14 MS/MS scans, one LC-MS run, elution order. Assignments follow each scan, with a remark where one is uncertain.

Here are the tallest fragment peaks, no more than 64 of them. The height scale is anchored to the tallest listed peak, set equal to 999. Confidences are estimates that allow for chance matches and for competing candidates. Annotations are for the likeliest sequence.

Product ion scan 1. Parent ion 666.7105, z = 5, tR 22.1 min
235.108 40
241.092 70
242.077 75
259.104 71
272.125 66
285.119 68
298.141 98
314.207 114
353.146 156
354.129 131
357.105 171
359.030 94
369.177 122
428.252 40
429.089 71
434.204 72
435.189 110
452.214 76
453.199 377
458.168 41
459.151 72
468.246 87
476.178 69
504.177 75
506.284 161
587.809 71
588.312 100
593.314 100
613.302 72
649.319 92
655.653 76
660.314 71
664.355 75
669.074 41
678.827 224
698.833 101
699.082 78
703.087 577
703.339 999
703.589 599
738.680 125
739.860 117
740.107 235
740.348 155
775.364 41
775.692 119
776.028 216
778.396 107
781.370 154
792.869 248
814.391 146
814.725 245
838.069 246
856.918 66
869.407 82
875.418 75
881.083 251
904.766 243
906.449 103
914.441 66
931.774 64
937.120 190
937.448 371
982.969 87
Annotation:
y4 506.284
y5 +S 593.314
y6 +A 664.355
y7 +N 778.396
y8 +Q 906.449
y12(2+) 678.827
y14(2+) +PM 792.869
y15(2+) +K 856.918
y19(3+) 738.680
y20(3+) +Q 781.370
y21(3+) +V 814.391
y22(3+) +A 838.069
y23(3+) +E 881.083
y24(3+) +A 904.766
y25(3+) +P 937.120
b3 +GNS 259.104
b3-H2O 241.092
b3-NH3 242.077
b4-NH3 357.105
b5-NH3 504.177
internal AEA 272.125
internal PAE 298.141
internal PAEA 369.177
internal PAEAV 468.246
y21(3+) iso1 814.725
y25(3+) iso1 937.448
Best hit: GNSDFPAEAVQSYHNKPMPSHEQNASPRPH
Match probability: 0.99
Runners-up: none in contention
Elemental formula: C142H209N45O47S
Calculated mass: 3328.5068 Da
Intensity explained: 41%
From protein: Death-associated protein 1 (NEZAVI_LOCUS3767, A0A9P0EFV4)
Neutral mass: 3328.516 Da
Termini: one end was not made by the enzyme

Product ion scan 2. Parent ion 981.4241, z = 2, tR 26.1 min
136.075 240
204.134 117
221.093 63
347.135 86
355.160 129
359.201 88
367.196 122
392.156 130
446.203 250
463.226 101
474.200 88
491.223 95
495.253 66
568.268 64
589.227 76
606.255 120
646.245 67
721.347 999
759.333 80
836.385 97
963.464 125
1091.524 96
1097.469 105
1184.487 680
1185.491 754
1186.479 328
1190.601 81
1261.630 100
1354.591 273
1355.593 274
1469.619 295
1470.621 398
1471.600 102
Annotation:
y2 +GK 204.134
y3 +Y 367.196
y4 +Q 495.253
y6 +PE 721.347
y7 +D 836.385
y9 +TC(+57.02) 1097.469
y10 +S 1184.487
y12 +GI 1354.591
y13 +D 1469.619
b2 +YG 221.093
b4 +GN 392.156
b5 +V 491.223
b6 +D 606.255
b5-NH3 474.200
b6-NH3 589.227
b7-NH3 646.245
b8-NH3 759.333
a5 463.226
internal PEQ 355.160
imm(Y) 136.075
y10 iso1 1185.491
y12 iso1 1355.593
y13 iso1 1470.621
Best hit: YGGNVDGISTC(+57.02)DPEQYGK isolated at M+2
Match probability: 0.99
Runners-up: none in contention
Elemental formula: C82H122N22O32S
Calculated mass: 1958.8316 Da
Intensity explained: 80%
From protein: 1-phosphatidylinositol-5-phosphate 4-kinase (NEZAVI_LOCUS9718, A0A9P0MLS8)
Neutral mass: 1960.834 Da (M+2 peak)

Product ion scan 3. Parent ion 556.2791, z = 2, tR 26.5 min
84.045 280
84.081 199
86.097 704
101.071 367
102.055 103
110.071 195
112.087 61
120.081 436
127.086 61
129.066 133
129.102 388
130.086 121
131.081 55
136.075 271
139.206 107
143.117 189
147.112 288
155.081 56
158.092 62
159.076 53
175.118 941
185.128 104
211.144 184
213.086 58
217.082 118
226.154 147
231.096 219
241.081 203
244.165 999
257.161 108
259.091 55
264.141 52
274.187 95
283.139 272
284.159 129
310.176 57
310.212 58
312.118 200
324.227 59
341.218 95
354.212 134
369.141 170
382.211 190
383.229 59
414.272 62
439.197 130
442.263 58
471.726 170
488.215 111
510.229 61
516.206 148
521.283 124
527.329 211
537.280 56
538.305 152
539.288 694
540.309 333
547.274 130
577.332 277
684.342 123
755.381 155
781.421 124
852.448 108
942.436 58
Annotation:
y1 +K 147.112
y2 +P 244.165
y4 +AV 414.272
y5 +Y 577.332
y7 +GF 781.421
b2 +EE 259.091
y1-H2O 129.102
y1-NH3 130.086
y2-H2O 226.154
b2-H2O 241.081
b3-H2O 312.118
b4-H2O 369.141
b5-H2O 516.206
a1 102.055
a2 231.096
internal AGFY 439.197
imm(E-H2O) 84.045
imm(K-NH3) 84.081
imm(F) 120.081
imm(Y) 136.075
Best hit: EEAGFYAVPK isolated at M+1
Match probability: 0.99
Runners-up: none in contention
Elemental formula: C52H75N11O16
Calculated mass: 1109.5393 Da
Intensity explained: 40%
From protein: Nucleolar GTP-binding protein 1 (NEZAVI_LOCUS12353, A0A9P0HLA3)
Neutral mass: 1110.544 Da (M+1 peak)

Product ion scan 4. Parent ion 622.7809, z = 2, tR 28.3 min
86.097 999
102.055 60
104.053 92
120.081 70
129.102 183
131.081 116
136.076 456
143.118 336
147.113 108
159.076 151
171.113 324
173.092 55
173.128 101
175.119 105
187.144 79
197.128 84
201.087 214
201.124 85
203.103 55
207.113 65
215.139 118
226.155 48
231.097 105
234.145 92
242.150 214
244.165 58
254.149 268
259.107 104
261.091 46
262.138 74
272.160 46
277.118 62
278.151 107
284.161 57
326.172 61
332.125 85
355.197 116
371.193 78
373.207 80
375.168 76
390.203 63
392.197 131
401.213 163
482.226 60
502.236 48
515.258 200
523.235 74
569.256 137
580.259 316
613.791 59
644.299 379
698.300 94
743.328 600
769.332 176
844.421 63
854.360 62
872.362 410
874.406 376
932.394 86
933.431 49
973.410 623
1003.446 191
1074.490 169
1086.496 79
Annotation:
y1 +K 147.113
y2 +M 278.151
y3 +N 392.197
y4 +M 523.235
y5 +G 580.259
y6 +Y 743.328
y7 +E 872.362
y8 +T 973.410
y9 +L 1086.496
b2 +AS 159.076
b3 +L 272.160
b4 +T 373.207
y1-H2O 129.102
y3-NH3 375.168
y7-H2O 854.360
b3-H2O 254.149
b4-H2O 355.197
a2 131.081
a3 244.165
internal SL-CO 173.128
internal LT-CO 187.144
internal LT-H2O 197.128
internal SL 201.124
internal TE-CO 203.103
internal LT 215.139
internal TE 231.097
imm(L/I) 86.097
imm(E) 102.055
imm(M) 104.053
imm(Y) 136.076
Best hit: ASLTEYGMNMK
Match probability: 0.90
Runners-up: none in contention
Elemental formula: C52H85N13O18S2
Calculated mass: 1243.5577 Da
Intensity explained: 57%
From protein: Polypeptide N-acetylgalactosaminyltransferase (NEZAVI_LOCUS12276, A0A9P0MST1)
Neutral mass: 1243.547 Da

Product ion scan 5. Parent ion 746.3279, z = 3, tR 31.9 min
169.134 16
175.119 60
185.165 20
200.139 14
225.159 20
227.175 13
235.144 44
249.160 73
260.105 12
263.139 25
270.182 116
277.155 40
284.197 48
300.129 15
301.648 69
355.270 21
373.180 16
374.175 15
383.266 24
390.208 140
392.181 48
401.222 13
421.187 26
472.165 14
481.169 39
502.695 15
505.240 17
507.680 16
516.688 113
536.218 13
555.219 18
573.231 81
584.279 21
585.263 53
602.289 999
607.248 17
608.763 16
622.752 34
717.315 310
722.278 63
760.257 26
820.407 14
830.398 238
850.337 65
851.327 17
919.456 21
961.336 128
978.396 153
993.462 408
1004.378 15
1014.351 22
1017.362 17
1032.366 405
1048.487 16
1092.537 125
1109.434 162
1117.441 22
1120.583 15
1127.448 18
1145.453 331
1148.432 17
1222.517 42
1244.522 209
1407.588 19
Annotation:
y1 +R 175.119
y3 +TN 390.208
y4 +D 505.240
y5 +P 602.289
y5(2+) 301.648
y6 +D 717.315
y7 +L 830.398
y8 +Y 993.462
y9 +V 1092.537
b7 760.257
b10 +SGG 961.336
b10(2+) 481.169
b11 +A 1032.366
b11(2+) 516.688
b12 +L 1145.453
b12(2+) 573.231
b13 +V 1244.522
b14 +Y 1407.588
y3-NH3 373.180
y5-H2O 584.279
y5-NH3 585.263
b10-H2O(2+) 472.165
b11-H2O 1014.351
b11-H2O(2+) 507.680
b12-H2O 1127.448
a11 1004.378
internal VY-CO 235.144
internal YL-CO 249.160
internal VY 263.139
internal YL 277.155
internal ALV 284.197
internal YLD 392.181
Best hit: KDSC(+57.02)N(-17.03)GDSGGALVYLDPDTNR
Match probability: 0.65
Runners-up: none of these (prob. 0.35)
Neutral mass: 2235.962 Da

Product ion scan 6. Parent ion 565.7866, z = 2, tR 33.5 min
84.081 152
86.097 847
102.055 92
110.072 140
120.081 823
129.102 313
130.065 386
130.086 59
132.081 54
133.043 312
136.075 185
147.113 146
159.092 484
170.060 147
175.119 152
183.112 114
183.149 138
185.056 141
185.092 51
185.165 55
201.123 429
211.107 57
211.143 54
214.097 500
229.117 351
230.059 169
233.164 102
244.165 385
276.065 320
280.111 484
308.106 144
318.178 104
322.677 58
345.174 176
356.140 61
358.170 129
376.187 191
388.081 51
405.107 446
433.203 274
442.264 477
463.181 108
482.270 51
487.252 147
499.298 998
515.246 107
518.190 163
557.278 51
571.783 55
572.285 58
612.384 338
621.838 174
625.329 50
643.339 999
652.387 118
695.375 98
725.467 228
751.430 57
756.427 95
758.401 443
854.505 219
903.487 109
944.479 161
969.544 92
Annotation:
y1 +R 175.119
y4 +PNL 499.298
y5 +I 612.384
y6 +L 725.467
y7 +E 854.505
y8 +D 969.544
b2 +C(+57.02)D 276.065
b3 +E 405.107
b4 +L 518.190
y4-NH3 482.270
a1 133.043
imm(L/I) 86.097
imm(E) 102.055
Best hit: C(+57.02)DELIPNLR isolated at M+1
Match probability: 0.99
Runners-up: none in contention
Elemental formula: C47H80N14O16S
Calculated mass: 1128.5597 Da
Intensity explained: 29%
From protein: Signal recognition particle subunit SRP68 (NEZAVI_LOCUS1134, A0A9P0E4R7)
Neutral mass: 1129.559 Da (M+1 peak)

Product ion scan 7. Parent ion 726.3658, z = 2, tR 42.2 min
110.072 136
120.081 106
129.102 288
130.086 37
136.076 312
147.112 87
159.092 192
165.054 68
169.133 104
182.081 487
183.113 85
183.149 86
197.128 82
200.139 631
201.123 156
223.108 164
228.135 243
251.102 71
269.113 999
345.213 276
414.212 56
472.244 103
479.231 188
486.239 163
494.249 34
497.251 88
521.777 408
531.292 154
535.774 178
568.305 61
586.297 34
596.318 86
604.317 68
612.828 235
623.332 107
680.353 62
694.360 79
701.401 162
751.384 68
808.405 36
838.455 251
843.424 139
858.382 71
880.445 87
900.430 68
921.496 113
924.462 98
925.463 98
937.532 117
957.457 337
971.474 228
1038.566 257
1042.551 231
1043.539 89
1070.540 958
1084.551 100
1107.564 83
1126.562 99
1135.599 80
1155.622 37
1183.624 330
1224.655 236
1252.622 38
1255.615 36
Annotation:
y1 +Y 182.081
y2 +S 269.113
y12 1255.615
b2 +VP 197.128
b6 623.332
b7 +G 680.353
b9 +YG 900.430
b10 +G 957.457
b10(2+) 479.231
b11 +L 1070.540
b11(2+) 535.774
b12 +I 1183.624
y2-H2O 251.102
a2 169.133
a11 1042.551
internal IS-H2O 183.113
internal IS 201.123
internal GGL 228.135
imm(H) 110.072
imm(F) 120.081
imm(Y) 136.076
Best hit: VPFAAHGYGGLISY
Match probability: 0.90
Runners-up: none in contention
Elemental formula: C70H98N16O18
Calculated mass: 1450.7245 Da
Intensity explained: 47%
From protein: Cation-transporting ATPase (NEZAVI_LOCUS261, A0A9P0H1E2)
Neutral mass: 1450.717 Da
Termini: one end was not made by the enzyme

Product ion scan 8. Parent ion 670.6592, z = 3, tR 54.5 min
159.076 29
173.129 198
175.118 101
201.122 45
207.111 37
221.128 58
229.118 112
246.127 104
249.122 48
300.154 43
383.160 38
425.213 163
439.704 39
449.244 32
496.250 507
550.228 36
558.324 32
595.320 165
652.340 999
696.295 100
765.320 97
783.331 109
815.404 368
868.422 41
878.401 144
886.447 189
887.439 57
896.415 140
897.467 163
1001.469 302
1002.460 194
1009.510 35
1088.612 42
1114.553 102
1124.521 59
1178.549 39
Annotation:
y1 +R 175.118
y3 +SY 425.213
y4 +A 496.250
y5 +V 595.320
y6 +G 652.340
y7 +Y 815.404
y8 +A 886.447
y9 +D 1001.469
y10 +I 1114.553
b2 +FT 249.122
b6 696.295
b7 +S 783.331
b8 +L 896.415
b9 +I 1009.510
b10 +D 1124.521
y8-H2O 868.422
b5-H2O 550.228
b7-H2O 765.320
b8-H2O 878.401
b11-NH3 1178.549
a2 221.128
internal AS 159.076
internal SL-CO 173.129
internal SL 201.122
internal ID 229.118
internal IDA 300.154
Best hit: FTN(+0.98)GFQSLIDAYGVASYR
Match probability: 0.95
Runners-up: none in contention
Elemental formula: C92H132N22O29
Calculated mass: 2008.9531 Da
Intensity explained: 85%
From protein: V-type proton ATPase subunit a (NEZAVI_LOCUS14009, A0A9P0MXE6)
Neutral mass: 2008.956 Da

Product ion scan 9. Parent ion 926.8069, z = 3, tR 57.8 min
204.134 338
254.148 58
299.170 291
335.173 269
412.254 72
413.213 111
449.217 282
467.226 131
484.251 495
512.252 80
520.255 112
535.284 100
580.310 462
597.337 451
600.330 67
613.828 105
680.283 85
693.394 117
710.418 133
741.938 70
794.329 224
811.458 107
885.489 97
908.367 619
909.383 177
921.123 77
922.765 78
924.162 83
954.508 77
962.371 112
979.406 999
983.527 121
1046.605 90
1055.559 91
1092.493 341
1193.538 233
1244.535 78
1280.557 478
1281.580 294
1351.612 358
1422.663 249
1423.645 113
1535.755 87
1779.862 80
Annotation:
y2 +GK 204.134
y3 +M 335.173
y4 +N 449.217
y5 +A 520.255
y6 +C(+57.02) 680.283
y7 +N 794.329
y8 +N 908.367
y9 +A 979.406
y10 +I 1092.493
y11 +T 1193.538
y12 +S 1280.557
y13 +A 1351.612
b3 +ANI 299.170
b4 +N 413.213
b5 +A 484.251
b6 +I 597.337
b7 +L 710.418
b8 +T 811.458
y9-NH3 962.371
b5-NH3 467.226
b6-NH3 580.310
b7-NH3 693.394
internal INAI 412.254
Best hit: ANINAILTGNP(+15.99)FLAASTIANNC(+57.02)ANMGK isolated at M+1
Match probability: 0.90
Runners-up: none in contention
Elemental formula: C117H193N35O39S2
Calculated mass: 2776.3636 Da
Intensity explained: 75%
From protein: Neuropeptide (NEZAVI_LOCUS7251, A0A9P0H8M8)
Neutral mass: 2777.399 Da (M+1 peak)

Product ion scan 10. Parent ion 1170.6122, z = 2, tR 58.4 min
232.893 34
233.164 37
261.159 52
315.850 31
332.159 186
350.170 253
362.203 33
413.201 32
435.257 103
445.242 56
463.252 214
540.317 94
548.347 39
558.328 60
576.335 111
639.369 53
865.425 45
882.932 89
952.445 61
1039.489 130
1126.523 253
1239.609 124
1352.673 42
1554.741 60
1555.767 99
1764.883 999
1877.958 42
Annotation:
y8 865.425
y9 +S 952.445
y10 +S 1039.489
y11 +S 1126.523
y12 +I 1239.609
y13 +L 1352.673
y15 +SD 1554.741
y17 +PI 1764.883
y17(2+) 882.932
y18 +L 1877.958
b3 +TTF 350.170
b4 +L 463.252
b5 +L 576.335
b3-H2O 332.159
b4-H2O 445.242
b5-H2O 558.328
a4 435.257
internal FL-CO 233.164
internal FL 261.159
internal TFL 362.203
internal PISD 413.201
internal PISDLI 639.369
Best hit: TTFLLPISDLISSSSQSSLEKS
Match probability: 0.90
Runners-up: none in contention
Elemental formula: C102H170N24O38
Calculated mass: 2339.2108 Da
Intensity explained: 91%
From protein: Uncharacterized protein (NEZAVI_LOCUS632, A0A9P0DWC3)
Neutral mass: 2339.210 Da
Termini: one end was not made by the enzyme

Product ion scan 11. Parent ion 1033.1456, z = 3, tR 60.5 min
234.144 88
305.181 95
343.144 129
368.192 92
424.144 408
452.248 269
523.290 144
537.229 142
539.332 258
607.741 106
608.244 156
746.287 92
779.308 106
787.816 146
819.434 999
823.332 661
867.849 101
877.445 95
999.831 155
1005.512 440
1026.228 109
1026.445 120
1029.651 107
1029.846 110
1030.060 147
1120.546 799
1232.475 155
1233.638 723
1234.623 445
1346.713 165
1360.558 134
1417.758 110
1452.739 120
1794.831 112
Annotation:
y2 +SK 234.144
y3 +A 305.181
y4 +F 452.248
y5 +A 523.290
y8 +PQA 819.434
y9 +W 1005.512
y10 +D 1120.546
y11 +L 1233.638
y12 +I 1346.713
y13 +A 1417.758
b11 1232.475
b12 +Q 1360.558
internal PQAA 368.192
Best hit: QAIDDDC(+57.02)NQTAQM(+15.99)TAAILDWPQAAFASK isolated at M+1
Match probability: 0.90
Runners-up: none in contention
Elemental formula: C131H202N36O47S2
Calculated mass: 3095.3965 Da
Intensity explained: 52%
From protein: Electron transfer flavoprotein subunit beta (NEZAVI_LOCUS3740, A0A9P0EFT0)
Neutral mass: 3096.415 Da (M+1 peak)

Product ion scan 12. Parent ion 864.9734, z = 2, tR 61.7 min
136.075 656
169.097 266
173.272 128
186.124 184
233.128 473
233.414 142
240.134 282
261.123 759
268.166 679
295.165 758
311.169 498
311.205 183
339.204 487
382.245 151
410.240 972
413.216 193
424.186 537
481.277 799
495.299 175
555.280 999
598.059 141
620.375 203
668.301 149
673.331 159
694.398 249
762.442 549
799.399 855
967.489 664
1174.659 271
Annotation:
y2 +YI 295.165
y4 +PY 555.280
y6 +PF 799.399
y8 +PA 967.489
b3 +AAP 240.134
b4 +A 311.169
b5 +V 410.240
b6 +A 481.277
b9 +PAL 762.442
b13 1174.659
a5 382.245
internal AP 169.097
internal PY-CO 233.128
internal PY 261.123
internal PAV 268.166
internal APAV 339.204
internal PAPF 413.216
internal PYY 424.186
internal PAPFPY 673.331
imm(Y) 136.075
Best hit: AAPAVAPALPAPFPYYI
Match probability: 0.99
Runners-up: none in contention
Elemental formula: C87H125N17O20
Calculated mass: 1727.9287 Da
Intensity explained: 88%
Neutral mass: 1727.932 Da
Termini: one end was not made by the enzyme

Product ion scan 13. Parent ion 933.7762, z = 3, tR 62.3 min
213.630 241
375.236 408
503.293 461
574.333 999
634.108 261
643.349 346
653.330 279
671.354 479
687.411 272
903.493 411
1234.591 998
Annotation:
y3 +SLR 375.236
y4 +Q 503.293
y5 +A 574.333
y6 +L 687.411
y8 +SE 903.493
b12 1234.591
Best hit: AAMTYEAAQAIIDDVSDESELAQSLR isolated at M+2
Match probability: 0.35
Runners-up: AAMTYEAAQ(+0.98)AIIDDVSDESELAQSLR isolated at M+1 (prob. 0.25); none of these (prob. 0.40)
A deamidated peptide is hard to tell from a heavier isotope of the unmodified one.
Neutral mass: 2798.307 Da (M+2 peak)

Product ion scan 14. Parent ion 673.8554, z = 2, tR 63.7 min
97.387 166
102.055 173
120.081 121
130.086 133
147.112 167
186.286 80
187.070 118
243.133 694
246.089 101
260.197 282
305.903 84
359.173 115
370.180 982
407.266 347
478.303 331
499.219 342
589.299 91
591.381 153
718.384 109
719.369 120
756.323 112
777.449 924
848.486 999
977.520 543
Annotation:
y1 +K 147.112
y2 +L 260.197
y3 +F 407.266
y4 +A 478.303
y5 +I 591.381
y7 +GE 777.449
y8 +A 848.486
y9 +E 977.520
b3 +C(+39.99)LL 370.180
b4 +E 499.219
b7 +AGE 756.323
y1-NH3 130.086
internal GE 187.070
internal LE 243.133
imm(E) 102.055
imm(F) 120.081
Best hit: C(+39.99)LLEAGEIAFLK
Match probability: 0.70
Runners-up: none of these (prob. 0.30)
Neutral mass: 1345.696 Da

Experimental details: The biological source of the sample is Nezara viridula. The sample: material: salivary glands; sex and stage: mature female; extract: soluble protein extract, trypsin digest. Peptides were produced with trypsin as the protease. Instrument: Q Exactive Plus.